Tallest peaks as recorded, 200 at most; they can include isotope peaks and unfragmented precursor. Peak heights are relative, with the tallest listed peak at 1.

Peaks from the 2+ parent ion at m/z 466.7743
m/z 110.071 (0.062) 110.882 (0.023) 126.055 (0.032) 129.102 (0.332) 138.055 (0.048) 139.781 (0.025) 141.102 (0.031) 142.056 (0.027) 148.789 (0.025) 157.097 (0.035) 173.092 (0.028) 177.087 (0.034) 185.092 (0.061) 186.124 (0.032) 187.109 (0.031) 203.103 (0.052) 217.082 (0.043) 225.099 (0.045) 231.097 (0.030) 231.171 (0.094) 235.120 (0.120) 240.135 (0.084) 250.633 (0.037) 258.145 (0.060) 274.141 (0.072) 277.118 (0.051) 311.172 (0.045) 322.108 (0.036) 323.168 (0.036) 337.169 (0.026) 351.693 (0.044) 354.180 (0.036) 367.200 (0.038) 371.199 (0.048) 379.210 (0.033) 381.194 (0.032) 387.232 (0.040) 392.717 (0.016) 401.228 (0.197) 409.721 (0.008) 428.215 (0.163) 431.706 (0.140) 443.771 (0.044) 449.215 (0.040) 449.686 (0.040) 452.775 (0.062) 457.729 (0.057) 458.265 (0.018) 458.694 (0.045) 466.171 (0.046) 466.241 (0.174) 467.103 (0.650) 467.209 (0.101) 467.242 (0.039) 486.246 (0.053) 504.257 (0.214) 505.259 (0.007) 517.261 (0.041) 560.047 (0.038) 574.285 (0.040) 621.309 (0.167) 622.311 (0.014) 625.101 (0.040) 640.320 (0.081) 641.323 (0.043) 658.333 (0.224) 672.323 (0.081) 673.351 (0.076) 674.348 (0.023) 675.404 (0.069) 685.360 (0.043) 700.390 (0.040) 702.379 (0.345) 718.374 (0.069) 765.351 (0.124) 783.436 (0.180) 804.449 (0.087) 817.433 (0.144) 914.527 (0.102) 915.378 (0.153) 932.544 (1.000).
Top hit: KETSAGKVI
ID confidence: 99%
Lower-ranked matches: -
Mods: none
Molecular formula: C40H73N11O14
Calculated monoisotopic mass: 931.5338 Da
Precursor mass error: +0.2 ppm
Share of listed intensity explained: 34%
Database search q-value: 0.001
Source protein: Integrin alpha-11 (ITGA11, Q9UKX5)
What each peak is: y2+ = 231.171; y7+ = 675.404; y8+ = 804.449; b2+ = 258.145; b5+ = 517.261; b6+ = 574.285; b7+ = 702.379; b7++ = 351.693; b8++ = 401.228; b2-H2O+ = 240.135; b4-H2O+ = 428.215; b8-H2O+ = 783.436; b8-NH3++ = 392.717; parent-NH3++ = 458.265; parent+ = 932.544

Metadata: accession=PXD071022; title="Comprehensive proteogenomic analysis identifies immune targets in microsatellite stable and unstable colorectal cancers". Sample from Homo sapiens. The sample: material: primary tumor tissue (large intestine); clinical group: mucinous adenocarcinoma; extract: HLA class I peptides (W6/32 immunoprecipitation). Measurement was carried out with no protease digestion. Mass spectrometer: Orbitrap Ascend.